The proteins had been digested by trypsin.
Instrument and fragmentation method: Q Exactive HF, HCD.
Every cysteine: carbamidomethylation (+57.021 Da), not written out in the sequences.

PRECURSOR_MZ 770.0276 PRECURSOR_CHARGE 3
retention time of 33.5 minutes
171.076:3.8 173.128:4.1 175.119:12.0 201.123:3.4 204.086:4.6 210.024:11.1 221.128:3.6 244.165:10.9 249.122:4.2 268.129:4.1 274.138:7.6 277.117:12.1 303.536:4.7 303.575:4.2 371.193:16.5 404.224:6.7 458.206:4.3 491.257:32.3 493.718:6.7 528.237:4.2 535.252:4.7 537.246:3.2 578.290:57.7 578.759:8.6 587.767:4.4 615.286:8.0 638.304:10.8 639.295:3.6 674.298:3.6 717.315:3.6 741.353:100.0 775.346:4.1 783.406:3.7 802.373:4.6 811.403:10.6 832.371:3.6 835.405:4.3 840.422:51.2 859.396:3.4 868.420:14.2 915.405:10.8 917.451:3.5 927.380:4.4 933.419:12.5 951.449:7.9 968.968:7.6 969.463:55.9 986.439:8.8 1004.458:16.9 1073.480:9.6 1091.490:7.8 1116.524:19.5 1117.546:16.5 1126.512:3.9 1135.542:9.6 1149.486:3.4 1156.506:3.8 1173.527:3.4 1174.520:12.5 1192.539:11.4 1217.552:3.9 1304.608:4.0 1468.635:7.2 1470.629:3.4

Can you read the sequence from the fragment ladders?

Precursor neutral mass is 2307.061 Da (m/z 770.0276, charge state 3+).

Stepping through the y ions from the C-terminus, beginning from water plus a proton (19.018):
y1 175.119: +156.101 = R
y3 404.224: +229.105 = a gap that could be Q + T
y4 491.257: +87.033 = S
y5 578.290: +87.033 = S
y6 741.353: +163.063 = Y
y7 840.422: +99.069 = V
y8 969.463: +129.041 = E
y9 1116.524: +147.061 = F
y11 1304.608: +188.084 = a gap that could be S + T
From the last y ion up to MH+: 1003.46 = a gap (residues unknown)

b ladder, read from the N-terminal end, beginning with a proton (1.007):
b? 674.298: +673.291 = a gap (residues unknown)
b? 775.346: +101.048 = T
b? 832.371: +57.025 = G
b? 933.419: +101.048 = T
b? 1004.458: +71.039 = A
b? 1091.490: +87.032 = S
b? 1192.539: +101.049 = T
b? 1468.635: +276.096 = a gap that could be E + F, or E + M(+15.99)

These steps get as far as [gap 673.291]TGTASTFEVYSS[gap 229.105]R, leaving the gaps open.

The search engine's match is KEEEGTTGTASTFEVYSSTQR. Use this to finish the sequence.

KEEEGT weighs 673.292, for the gap of 673.291.
TQ weighs 229.106, for the gap of 229.105.
The whole peptide comes to 2307.050 Da, against 2307.061 measured.

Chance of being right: 0.99
Explained peaks: 175.119 [y1]; 404.224 [y3]; 491.257 [y4]; 578.290 [y5]; 741.353 [y6]; 840.422 [y7]; 969.463 [y8]; 1116.524 [y9]; 1304.608 [y11]; 868.420 [y16(2+)]; 674.298 [b6]; 775.346 [b7]; 832.371 [b8]; 933.419 [b9]; 1004.458 [b10]; 1091.490 [b11]; 1192.539 [b12]; 1468.635 [b14]; 951.449 [y8-H2O]; 859.396 [y16-H2O(2+)]; 915.405 [b9-H2O]; 458.206 [b9-H2O(2+)]; 986.439 [b10-H2O]; 493.718 [b10-H2O(2+)]; 1073.480 [b11-H2O]; 537.246 [b11-H2O(2+)]; 1174.520 [b12-H2O]; 587.767 [b12-H2O(2+)]; 221.128 [int(TF-CO)]; 249.122 [int(TF)]; 277.117 [int(FE)]